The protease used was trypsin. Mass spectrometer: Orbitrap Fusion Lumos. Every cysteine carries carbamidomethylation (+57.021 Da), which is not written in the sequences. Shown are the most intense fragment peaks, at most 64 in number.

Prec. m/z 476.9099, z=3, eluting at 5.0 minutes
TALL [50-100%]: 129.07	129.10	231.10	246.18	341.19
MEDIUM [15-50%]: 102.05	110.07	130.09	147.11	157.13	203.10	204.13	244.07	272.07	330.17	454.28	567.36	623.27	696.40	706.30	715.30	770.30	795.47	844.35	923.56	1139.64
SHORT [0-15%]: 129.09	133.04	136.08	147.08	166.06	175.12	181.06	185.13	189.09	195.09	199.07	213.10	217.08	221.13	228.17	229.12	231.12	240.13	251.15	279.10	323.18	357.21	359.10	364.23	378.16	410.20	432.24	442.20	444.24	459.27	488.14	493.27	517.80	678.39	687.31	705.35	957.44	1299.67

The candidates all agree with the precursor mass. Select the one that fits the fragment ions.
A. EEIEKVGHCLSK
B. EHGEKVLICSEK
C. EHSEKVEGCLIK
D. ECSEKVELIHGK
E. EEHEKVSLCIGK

Choice D (ECSEKVELIHGK). The matched b and y ions number 2 for A, 2 for B, 2 for C, 10 for D and 3 for E.

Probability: 0.99
Labelled peaks: y1 at 147.11 | y2 at 204.13 | y3 at 341.19 | y4 at 454.28 | y5 at 567.36 | y6 at 696.40 | y7 at 795.47 | y8 at 923.56 | y10 at 1139.64 | y11 at 1299.67 | y1-H2O at 129.10 | y1-NH3 at 130.09 | y3-H2O at 323.18 | y6-H2O at 678.39 | y9-H2O++ at 517.80 | b2-H2O at 272.07 | b3-H2O at 359.10 | b4-H2O at 488.14 | b6-H2O at 715.30 | b7-H2O at 844.35 | b8-H2O at 957.44 | a1 at 102.05 | internal-SE-CO at 189.09 | internal-HG at 195.09 | internal-SE-H2O at 199.07 | internal-SE at 217.08 | internal-KV at 228.17 | internal-VE at 229.12 | internal-IH at 251.15 | internal-EKV at 357.21 | internal-LIH at 364.23 | internal-SEKV at 444.24 | internal-ELIH at 493.27 | immonium H at 110.07 | immonium C(cam) at 133.04